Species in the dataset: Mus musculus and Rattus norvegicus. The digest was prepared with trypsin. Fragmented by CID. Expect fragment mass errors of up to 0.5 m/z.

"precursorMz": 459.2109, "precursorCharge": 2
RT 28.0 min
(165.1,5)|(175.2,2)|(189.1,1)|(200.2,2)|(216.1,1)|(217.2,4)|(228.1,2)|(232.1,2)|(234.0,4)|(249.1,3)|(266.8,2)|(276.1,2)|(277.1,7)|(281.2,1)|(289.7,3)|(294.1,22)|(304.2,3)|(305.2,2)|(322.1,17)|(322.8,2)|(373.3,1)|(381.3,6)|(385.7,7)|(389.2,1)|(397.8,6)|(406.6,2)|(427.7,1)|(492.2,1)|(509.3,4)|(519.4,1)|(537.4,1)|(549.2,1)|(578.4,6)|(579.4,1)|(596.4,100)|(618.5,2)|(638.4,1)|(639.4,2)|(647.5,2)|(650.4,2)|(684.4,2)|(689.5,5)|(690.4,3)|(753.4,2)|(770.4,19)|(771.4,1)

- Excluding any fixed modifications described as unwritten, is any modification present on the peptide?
  Yes: propionamide on C2.

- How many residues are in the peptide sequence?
  A total of 7 residues.

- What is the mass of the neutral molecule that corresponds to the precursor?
  916.407 Da, where the mass equals 2 times (m/z − 1.00728).

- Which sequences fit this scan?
  FC[Propionamide]SQFSK (confidence 0.90)

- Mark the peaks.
  y2-NH3	217.2
y5-H2O 2+	289.7
a2	294.1
b2-H2O	304.2
b2	322.1
y6 2+	385.7
y4	509.3
y5-H2O	578.4
y5	596.4
y6	770.4

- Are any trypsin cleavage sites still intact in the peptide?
  Zero missed sites.

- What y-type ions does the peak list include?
  y4, y5 and y6.

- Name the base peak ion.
  The ion y5 accounts for m/z 596.4: the last 5 residues (SQFSK), charge 1+.

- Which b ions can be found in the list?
  b2.